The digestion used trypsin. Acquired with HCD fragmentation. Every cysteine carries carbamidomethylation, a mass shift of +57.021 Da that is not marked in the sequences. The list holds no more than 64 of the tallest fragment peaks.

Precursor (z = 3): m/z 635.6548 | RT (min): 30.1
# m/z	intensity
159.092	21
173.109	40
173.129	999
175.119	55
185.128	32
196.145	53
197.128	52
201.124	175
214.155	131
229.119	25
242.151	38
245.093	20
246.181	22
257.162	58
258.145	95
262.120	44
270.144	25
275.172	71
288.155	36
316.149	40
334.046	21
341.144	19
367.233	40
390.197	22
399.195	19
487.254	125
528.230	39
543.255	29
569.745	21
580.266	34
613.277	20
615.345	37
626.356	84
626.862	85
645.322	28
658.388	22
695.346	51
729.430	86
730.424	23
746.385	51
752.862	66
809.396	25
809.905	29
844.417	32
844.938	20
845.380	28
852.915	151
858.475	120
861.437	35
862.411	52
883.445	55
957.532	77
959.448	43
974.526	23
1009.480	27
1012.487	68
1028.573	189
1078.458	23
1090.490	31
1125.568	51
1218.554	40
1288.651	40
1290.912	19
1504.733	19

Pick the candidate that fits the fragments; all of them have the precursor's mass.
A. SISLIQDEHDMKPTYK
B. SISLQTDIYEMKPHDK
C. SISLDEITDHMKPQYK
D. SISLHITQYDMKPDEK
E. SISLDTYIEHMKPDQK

E, that is, SISLDTYIEHMKPDQK. Number of matched b and y ions: 6 for A, 7 for B, 7 for C, 8 for D and 16 for E.

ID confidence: 99%
Ion assignments: 173.13 a2 | 201.12 b2 | 229.12 internal LD | 257.16 y2-H2O | 258.15 y2-NH3 | 270.14 b3-H2O | 275.17 y2 | 288.16 b3 | 316.15 internal SLD | 341.14 internal PDQ | 390.20 y3 | 487.25 y4 | 543.26 internal YIEH | 615.35 y5 | 695.35 y11²⁺ | 746.39 y6 | 752.86 y12²⁺ | 809.40 y13²⁺ | 809.91 y13²⁺ iso1 | 844.42 y14-NH3²⁺ | 852.92 y14²⁺ | 883.45 y7 | 1012.49 y8 | 1125.57 y9 | 1288.65 y10 | 1504.73 y12
Probably co-isolated: QIAVEAQEILR, charge 2, m/z 635.36; its peaks: 175.12 y1 | 242.15 b2 | 658.39 y5 | 729.43 y6 | 957.53 y8 | 1028.57 y9